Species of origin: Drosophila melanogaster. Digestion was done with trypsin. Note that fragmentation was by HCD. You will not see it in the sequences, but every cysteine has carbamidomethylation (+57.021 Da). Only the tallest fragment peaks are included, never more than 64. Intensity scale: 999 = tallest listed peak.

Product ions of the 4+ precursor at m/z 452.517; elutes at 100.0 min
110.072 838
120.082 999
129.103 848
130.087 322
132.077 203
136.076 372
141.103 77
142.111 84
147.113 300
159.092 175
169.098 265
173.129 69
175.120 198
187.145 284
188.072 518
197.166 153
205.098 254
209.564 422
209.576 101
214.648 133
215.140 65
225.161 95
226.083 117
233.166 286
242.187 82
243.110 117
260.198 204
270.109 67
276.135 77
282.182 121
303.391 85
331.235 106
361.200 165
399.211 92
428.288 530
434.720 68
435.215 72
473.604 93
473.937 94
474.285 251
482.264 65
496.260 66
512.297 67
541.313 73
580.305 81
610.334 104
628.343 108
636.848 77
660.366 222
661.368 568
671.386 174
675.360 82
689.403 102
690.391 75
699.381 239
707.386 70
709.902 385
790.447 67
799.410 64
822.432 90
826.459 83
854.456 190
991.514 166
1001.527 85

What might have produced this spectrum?
KLFPERLPNFHPALK, 99%

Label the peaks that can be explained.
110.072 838 immonium H
120.082 999 immonium F
129.103 848 y1-H2O
130.087 322 y1-NH3
132.077 203 ?
136.076 372 ?
141.103 77 ?
142.111 84 ?
147.113 300 y1
159.092 175 ?
169.098 265 ?
173.129 69 ?
175.120 198 ?
187.145 284 ?
188.072 518 ?
197.166 153 ?
205.098 254 ?
209.564 422 ?
209.576 101 ?
214.648 133 y4²⁺
215.140 65 ?
225.161 95 b2-NH3
226.083 117 ?
233.166 286 ?
242.187 82 b2
243.110 117 ?
260.198 204 y2
270.109 67 ?
276.135 77 ?
282.182 121 int(PAL)
303.391 85 ?
331.235 106 y3
361.200 165 ?
399.211 92 ?
428.288 530 y4
434.720 68 ?
435.215 72 ?
473.604 93 y12³⁺
473.937 94 y12³⁺ 13C
474.285 251 ?
482.264 65 ?
496.260 66 ?
512.297 67 ?
541.313 73 ?
580.305 81 ?
610.334 104 ?
628.343 108 ?
636.848 77 ?
660.366 222 ?
661.368 568 ?
671.386 174 ?
675.360 82 ?
689.403 102 ?
690.391 75 b11²⁺
699.381 239 ?
707.386 70 int(PERLPN)
709.902 385 y12²⁺
790.447 67 ?
799.410 64 ?
822.432 90 ?
826.459 83 y7
854.456 190 ?
991.514 166 ?
1001.527 85 ?